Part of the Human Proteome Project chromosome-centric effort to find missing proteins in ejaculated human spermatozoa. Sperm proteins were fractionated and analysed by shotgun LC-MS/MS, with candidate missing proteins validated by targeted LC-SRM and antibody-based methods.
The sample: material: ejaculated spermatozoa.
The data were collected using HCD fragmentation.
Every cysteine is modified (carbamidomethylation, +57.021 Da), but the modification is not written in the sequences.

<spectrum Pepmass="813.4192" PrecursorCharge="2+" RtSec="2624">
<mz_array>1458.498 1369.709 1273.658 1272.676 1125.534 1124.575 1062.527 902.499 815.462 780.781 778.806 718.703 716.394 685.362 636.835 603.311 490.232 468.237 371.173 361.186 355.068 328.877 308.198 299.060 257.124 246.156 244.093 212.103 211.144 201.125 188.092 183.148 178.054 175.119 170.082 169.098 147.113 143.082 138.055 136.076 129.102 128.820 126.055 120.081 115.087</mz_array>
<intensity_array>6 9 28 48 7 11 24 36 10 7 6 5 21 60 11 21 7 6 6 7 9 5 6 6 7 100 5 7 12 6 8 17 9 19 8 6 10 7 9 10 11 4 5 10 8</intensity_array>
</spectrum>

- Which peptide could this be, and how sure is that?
  AANPPLCSVLLEDAR, 99%

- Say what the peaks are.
  175.119: y1 | 246.156: y2 | 361.186: y3 | 490.232: y4 | 603.311: y5 | 716.394: y6 | 815.462: y7 | 902.499: y8 | 1062.527: y9 | 1272.676: y11 | 636.835: y11++ | 1369.709: y12 | 685.362: y12++ | 143.082: b2 | 257.124: b3 | 115.087: a2 | 183.148: internal PL-CO | 211.144: internal PL | 212.103: internal NP | 308.198: internal PPL | 371.173: internal PLC

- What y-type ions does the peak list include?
  y1, y2, y3, y4, y5, y6, y7, y8, y9, y11 and y12.

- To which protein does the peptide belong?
  Probable C-mannosyltransferase DPY19L2 (DPY19L2, Q6NUT2), residues 726 to 740.

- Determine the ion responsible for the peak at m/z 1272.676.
  m/z 1272.676 is due to y11, that is, the last 11 residues (PLCSVLLEDAR), charge 1+.

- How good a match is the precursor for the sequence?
  Theoretical m/z = 813.4194, thus error = -0.3 ppm.